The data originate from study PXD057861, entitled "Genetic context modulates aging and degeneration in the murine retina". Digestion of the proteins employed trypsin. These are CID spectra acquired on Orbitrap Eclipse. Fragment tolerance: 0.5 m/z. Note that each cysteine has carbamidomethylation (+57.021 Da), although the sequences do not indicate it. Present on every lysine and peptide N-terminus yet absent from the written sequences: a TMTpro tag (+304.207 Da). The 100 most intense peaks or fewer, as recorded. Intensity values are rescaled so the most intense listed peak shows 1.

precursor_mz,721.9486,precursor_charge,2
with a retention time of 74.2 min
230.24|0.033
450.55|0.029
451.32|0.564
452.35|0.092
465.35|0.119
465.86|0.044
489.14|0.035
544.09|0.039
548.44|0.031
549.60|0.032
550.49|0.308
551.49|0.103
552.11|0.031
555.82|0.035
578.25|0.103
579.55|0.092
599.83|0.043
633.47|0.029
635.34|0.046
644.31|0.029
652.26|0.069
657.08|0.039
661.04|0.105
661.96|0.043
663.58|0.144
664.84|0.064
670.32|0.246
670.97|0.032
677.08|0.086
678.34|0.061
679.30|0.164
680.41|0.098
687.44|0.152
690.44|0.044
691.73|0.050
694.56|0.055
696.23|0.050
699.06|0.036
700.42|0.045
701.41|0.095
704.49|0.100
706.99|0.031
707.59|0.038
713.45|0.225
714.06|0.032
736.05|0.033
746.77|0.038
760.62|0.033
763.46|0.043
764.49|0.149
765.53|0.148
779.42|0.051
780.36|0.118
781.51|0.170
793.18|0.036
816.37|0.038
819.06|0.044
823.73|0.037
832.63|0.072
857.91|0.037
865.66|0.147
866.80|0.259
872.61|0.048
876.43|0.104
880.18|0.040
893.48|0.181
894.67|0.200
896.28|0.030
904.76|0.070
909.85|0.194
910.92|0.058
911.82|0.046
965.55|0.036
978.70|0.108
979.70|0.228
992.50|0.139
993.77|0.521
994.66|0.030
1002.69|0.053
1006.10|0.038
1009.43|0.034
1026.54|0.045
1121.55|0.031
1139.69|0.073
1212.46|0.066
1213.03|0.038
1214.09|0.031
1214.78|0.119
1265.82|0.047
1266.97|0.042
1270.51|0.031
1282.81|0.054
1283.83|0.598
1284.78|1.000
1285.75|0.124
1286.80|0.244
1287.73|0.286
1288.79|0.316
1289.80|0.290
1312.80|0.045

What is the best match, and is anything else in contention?
CLTTIVK, 0.99

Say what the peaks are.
[(451.32, "y1"), (452.35, "y1 isotope"), (465.35, "b1"), (550.49, "y2"), (551.49, "y2 isotope"), (578.25, "b2"), (663.58, "y3"), (679.30, "b3"), (764.49, "y4"), (780.36, "b4"), (865.66, "y5"), (893.48, "b5"), (978.70, "y6"), (992.50, "b6")]

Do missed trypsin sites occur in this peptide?
None.

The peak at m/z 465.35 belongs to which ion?
m/z 465.35 is b1: the first residue (C), charge 1+.

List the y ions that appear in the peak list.
y1, y2, y3, y4, y5 and y6.